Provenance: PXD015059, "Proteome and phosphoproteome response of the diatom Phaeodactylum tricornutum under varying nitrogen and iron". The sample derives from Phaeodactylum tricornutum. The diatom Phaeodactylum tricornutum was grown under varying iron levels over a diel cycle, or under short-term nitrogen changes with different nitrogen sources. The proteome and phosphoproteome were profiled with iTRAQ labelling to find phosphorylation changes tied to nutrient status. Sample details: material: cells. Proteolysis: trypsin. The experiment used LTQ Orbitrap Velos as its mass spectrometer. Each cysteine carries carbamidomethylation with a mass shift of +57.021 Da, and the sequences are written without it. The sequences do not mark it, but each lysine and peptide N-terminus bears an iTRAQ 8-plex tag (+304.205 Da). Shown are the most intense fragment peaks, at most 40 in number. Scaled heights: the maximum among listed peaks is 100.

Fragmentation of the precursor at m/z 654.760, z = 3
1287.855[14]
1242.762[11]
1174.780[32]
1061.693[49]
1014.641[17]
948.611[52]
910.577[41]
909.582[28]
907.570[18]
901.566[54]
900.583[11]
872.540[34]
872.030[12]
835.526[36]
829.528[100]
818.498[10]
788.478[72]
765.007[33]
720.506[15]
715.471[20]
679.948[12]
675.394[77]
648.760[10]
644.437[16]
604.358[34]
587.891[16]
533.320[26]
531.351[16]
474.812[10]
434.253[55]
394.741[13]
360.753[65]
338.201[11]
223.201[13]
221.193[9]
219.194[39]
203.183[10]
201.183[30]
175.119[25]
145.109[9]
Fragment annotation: 175.119 is y_1, 360.753 is y_3++, 434.253 is b_1, 474.812 is y_5++, 531.351 is y_6++, 533.320 is b_2, 587.891 is y_7++, 604.358 is b_3, 644.437 is y_8++, 648.760 is precursor-H2O+++, 675.394 is b_4, 679.948 is y_9++, 715.471 is y_10++, 720.506 is y_3, 765.007 is y_11++, 788.478 is b_5, 818.498 is y_4-NH3, 829.528 is b_10-NH3++, 835.526 is y_4, 901.566 is b_6, 948.611 is y_5, 1014.641 is b_7, 1061.693 is y_6, 1174.780 is y_7, 1242.762 is b_9, 1287.855 is y_8
Candidate sequences:
* EVAALLLIDKLR: 0.99
Modifications: only the fixed ones
Formula: C76[13C]14H160N22[15N]2O23
Explained intensity: 76%
Backbone bonds with an ion: 10 of 11
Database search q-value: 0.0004
Protein: Rubisco expression protein (cbbX, A0A6B9XT36)
Order not fixed by the main ion series: K10-L11